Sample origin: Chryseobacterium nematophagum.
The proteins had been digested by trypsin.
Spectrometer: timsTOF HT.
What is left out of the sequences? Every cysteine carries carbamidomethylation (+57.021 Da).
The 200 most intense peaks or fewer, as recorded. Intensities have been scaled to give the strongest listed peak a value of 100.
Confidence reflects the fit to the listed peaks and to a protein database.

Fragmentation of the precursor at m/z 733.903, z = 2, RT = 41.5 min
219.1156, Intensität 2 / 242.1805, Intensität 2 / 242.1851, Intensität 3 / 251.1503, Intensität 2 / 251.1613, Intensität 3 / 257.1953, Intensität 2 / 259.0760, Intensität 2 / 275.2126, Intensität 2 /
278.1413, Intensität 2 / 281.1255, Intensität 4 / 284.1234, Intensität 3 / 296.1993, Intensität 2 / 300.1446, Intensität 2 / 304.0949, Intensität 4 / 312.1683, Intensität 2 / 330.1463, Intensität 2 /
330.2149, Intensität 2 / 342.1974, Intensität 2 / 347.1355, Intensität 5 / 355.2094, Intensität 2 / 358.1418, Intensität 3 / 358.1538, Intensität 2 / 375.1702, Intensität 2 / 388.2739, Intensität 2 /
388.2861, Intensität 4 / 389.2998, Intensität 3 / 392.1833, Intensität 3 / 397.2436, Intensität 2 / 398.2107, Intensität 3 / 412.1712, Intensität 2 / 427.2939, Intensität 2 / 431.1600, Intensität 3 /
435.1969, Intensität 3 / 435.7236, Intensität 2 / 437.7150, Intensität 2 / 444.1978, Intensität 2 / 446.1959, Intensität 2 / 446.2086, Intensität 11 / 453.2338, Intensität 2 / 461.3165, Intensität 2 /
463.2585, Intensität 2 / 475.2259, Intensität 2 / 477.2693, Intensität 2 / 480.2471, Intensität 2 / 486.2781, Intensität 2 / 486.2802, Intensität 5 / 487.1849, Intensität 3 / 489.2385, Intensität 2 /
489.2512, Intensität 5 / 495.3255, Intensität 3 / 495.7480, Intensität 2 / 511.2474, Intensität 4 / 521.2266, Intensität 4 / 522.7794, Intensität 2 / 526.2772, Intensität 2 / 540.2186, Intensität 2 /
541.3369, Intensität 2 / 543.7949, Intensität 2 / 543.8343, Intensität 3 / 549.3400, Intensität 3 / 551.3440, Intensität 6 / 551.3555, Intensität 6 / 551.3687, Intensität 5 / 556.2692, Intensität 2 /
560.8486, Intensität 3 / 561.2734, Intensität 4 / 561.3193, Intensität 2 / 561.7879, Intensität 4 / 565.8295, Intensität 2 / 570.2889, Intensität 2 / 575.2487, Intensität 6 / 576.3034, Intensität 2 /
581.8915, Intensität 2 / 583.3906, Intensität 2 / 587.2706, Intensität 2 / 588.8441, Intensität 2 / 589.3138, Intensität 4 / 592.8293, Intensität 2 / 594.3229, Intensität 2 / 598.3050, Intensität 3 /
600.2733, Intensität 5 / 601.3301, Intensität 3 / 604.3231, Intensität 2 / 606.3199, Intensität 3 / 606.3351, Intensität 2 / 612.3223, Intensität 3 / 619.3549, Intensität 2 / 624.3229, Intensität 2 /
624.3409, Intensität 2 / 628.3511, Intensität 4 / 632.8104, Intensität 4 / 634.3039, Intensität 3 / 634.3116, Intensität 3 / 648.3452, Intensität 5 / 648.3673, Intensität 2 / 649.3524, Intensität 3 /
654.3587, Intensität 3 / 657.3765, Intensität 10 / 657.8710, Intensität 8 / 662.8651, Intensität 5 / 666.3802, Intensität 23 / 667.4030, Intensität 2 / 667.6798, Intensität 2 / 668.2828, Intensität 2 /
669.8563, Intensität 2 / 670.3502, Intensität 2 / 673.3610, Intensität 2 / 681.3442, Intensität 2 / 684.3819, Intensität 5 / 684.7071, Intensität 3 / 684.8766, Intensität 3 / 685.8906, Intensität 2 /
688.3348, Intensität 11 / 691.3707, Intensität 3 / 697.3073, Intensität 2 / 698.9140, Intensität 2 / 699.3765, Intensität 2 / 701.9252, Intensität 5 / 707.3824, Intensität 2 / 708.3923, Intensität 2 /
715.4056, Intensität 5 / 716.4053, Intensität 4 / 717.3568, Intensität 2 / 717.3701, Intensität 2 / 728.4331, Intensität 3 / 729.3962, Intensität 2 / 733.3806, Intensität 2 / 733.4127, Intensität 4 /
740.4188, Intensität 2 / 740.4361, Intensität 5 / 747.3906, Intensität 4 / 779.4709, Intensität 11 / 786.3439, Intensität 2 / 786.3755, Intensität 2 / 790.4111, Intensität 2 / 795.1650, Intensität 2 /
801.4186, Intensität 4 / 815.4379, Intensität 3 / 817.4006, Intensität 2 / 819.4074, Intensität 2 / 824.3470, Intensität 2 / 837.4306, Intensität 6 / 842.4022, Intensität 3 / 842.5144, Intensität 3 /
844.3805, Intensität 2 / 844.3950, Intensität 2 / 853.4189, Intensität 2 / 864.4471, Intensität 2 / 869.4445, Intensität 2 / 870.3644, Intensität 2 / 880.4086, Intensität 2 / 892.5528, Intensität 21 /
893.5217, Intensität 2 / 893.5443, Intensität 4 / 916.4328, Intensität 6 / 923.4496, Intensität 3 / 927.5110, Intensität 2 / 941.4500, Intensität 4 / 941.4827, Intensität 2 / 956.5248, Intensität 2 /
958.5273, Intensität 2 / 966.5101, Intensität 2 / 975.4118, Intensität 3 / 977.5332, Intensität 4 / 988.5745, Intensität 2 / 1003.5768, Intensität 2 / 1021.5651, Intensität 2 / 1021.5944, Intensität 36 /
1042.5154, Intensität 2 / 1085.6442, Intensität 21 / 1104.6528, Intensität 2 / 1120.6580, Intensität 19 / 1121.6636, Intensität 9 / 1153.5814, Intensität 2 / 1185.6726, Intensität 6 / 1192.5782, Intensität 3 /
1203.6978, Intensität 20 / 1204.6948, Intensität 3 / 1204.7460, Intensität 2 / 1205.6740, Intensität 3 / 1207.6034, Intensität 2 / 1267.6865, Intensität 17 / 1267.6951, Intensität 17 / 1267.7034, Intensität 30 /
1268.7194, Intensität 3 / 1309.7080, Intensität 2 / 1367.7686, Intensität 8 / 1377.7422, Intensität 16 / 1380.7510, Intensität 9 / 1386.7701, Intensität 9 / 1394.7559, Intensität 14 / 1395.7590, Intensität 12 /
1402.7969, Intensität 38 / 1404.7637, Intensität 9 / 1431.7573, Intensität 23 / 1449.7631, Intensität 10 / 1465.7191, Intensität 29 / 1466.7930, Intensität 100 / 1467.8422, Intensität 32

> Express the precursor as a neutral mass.
(m/z − 1.00728) × 2 = 1465.791 Da.

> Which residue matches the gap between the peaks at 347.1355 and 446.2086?
The residue mass of valine (V) is 99.0684, which matches the gap of 99.0731.

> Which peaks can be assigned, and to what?
275.21 [y2 +KK] | 388.29 [y3 +L] | 551.36 [y4 +Y] | 666.38 [y5 +D] | 779.47 [y6 +I] | 892.55 [y7 +L] | 1021.59 [y8 +E] | 1120.66 [y9 +V] | 1267.70 [y10 +M(ox)] | 347.14 [b3 +AQM(ox)] | 446.21 [b4 +V] | 575.25 [b5 +E] | 688.33 [b6 +L] | 801.42 [b7 +I] | 916.43 [b8 +D] | 1192.58 [b10 +YL] | 257.20 [y2-H2O] | 648.37 [y5-H2O] | 1003.58 [y8-H2O] | 1203.70 [y10-CH4SO] | 1377.74 [y11-H2O] | 511.25 [b5-CH4SO] | 1466.79 [precursor] | 375.17 [internal-QM(ox)V] | 392.18 [internal-IDY] | 489.24 [internal-M(ox)VEL] | 1121.66 [y9 M+1] | 1204.69 [y10-CH4SO M+1]

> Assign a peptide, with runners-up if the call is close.
1. AQM(ox)VELIDYLKK (prob. 0.99)

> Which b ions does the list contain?
b3, b4, b5, b6, b7, b8 and b10.

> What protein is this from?
M13 family peptidase (D1632_14295, A0A3M7L7M8), residues 379 to 390 (shared; other genes: 1).

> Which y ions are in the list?
y2, y3, y4, y5, y6, y7, y8, y9 and y10.